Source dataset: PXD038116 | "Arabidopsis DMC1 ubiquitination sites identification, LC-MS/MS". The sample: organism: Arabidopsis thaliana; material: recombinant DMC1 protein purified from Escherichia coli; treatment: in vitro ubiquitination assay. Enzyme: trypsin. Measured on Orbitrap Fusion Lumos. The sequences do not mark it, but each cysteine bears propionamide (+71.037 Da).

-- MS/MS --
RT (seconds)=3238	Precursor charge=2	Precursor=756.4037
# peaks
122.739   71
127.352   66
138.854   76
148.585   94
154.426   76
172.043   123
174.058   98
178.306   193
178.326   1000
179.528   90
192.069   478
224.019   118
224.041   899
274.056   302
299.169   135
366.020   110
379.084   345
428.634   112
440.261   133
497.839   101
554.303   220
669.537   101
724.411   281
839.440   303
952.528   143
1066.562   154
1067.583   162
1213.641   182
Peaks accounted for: 440.26 y4, 554.30 y5 +N, 724.41 y7 +GI, 839.44 y8 +D, 952.53 y9 +L, 1066.56 y10 +N, 1213.64 y11 +F, 299.17 b3 +LGQ
Potential peptides:
  LGQFNLDGINPAPR [0.99]
Monoisotopic mass: 1510.7892 Da
Precursor error: +2.4 ppm
Share of listed intensity explained: 25%
Bonds covered: 7 of 13
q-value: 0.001
Measured neutral mass: 1510.793 Da
Specificity: one end was not made by the enzyme